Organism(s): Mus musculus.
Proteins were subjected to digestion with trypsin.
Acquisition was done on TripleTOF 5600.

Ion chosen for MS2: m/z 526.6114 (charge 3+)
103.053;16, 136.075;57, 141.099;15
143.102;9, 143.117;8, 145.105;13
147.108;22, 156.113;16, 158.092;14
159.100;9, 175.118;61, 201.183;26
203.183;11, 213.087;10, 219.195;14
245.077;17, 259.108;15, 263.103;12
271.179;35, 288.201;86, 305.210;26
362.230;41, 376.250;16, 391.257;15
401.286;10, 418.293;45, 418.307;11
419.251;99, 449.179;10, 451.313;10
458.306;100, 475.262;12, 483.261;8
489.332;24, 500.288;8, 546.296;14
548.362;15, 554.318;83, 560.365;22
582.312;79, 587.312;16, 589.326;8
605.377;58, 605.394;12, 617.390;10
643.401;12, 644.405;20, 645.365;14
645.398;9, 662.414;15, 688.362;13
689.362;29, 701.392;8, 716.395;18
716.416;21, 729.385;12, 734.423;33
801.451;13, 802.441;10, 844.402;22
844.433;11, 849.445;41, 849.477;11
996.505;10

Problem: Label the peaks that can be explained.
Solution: 175.118 y1, 288.201 y2, 401.286 y3, 458.306 y4, 605.377 y5, 734.423 y6, 849.445 y7, 996.505 y8, 362.230 b1, 419.251 b2, 582.312 b3, 729.385 b4, 844.402 b5, 158.092 y1-NH3, 271.179 y2-NH3, 716.416 y6-H2O, 391.257 a2, 554.318 a3, 701.392 a4, 245.077 int(DE), 263.103 int(FD), 136.075 imm(Y), 305.210 cleaved tag

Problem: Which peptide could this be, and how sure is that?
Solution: (+304.21)-GGYFDEFGIIR
Match confidence: 0.99

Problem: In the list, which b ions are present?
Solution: b1, b2, b3, b4 and b5.